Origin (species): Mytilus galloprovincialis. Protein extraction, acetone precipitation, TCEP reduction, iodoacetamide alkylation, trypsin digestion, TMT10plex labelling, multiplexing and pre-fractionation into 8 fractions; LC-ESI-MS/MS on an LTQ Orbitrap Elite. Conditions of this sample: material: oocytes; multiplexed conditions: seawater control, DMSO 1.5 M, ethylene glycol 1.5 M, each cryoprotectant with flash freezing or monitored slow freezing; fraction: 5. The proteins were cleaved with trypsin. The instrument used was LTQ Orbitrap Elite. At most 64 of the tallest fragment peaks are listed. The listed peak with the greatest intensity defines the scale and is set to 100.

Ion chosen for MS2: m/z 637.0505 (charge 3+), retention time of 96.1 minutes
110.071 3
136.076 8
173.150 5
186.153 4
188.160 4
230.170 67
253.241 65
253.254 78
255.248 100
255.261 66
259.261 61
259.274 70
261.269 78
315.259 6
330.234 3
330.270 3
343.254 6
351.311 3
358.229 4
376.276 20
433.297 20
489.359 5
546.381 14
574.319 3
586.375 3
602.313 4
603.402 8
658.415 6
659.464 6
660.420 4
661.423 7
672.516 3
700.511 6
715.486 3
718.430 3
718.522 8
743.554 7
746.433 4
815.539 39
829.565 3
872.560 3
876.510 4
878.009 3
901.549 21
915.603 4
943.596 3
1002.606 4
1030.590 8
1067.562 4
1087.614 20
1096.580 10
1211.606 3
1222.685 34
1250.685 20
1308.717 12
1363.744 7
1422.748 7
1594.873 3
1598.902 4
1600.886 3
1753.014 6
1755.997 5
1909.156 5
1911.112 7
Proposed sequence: [TMT6plex]-QK[TMT6plex]ADEGYLIGK[TMT6plex]
Conf.: secure
Modified residues: a TMT 6/10/11-plex tag on the N-terminus, a TMT 6/10/11-plex tag on K2 and a TMT 6/10/11-plex tag on K11
Mass error: +0.4 ppm
Backbone bonds with an ion: 9 of 10
Taxon: Mytilus galloprovincialis
Stretches of unproven order: A3-D4
Assignments: imm(Y) = 136.076; whole tag = 230.170; y4 2+ = 330.234; b1 = 358.229; y1 = 376.276; y2 = 433.297; y3 = 546.381; y4 = 659.464; b2 = 715.486; b4 = 901.549; b5 = 1030.590; b6 = 1087.614; a7 = 1222.685; b7 = 1250.685